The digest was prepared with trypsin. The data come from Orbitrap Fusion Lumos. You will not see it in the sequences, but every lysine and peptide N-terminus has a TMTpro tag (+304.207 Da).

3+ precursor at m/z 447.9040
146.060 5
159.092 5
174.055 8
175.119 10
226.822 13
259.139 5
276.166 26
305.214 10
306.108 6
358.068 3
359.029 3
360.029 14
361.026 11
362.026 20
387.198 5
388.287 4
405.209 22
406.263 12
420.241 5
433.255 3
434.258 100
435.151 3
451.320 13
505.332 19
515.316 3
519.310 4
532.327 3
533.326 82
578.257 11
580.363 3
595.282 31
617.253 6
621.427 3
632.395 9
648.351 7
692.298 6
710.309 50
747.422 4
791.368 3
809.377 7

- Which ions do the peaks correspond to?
  175.119 (y1); 276.166 (y2); 405.209 (y3); 595.282 (y4); 710.309 (y5); 809.377 (y6); 434.258 (b1); 533.326 (b2); 632.395 (b3); 747.422 (b4); 259.139 (y2-NH3); 387.198 (y3-H2O); 578.257 (y4-NH3); 692.298 (y5-H2O); 791.368 (y6-H2O); 515.316 (b2-H2O); 406.263 (a1); 505.332 (a2); 306.108 (DW[Trp->Kynurenin] internal); 435.151 (DW[Trp->Kynurenin]E internal); 159.092 (W immonium); 305.214 (cleaved tag)

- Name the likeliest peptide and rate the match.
  EVVDW[Trp->Kynurenin]ETR (probable)

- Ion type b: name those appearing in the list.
  b1, b2, b3 and b4.

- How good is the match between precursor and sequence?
  With a calculated m/z of 447.9038, the error comes to +0.4 ppm.

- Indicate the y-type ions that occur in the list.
  y1, y2, y3, y4, y5 and y6.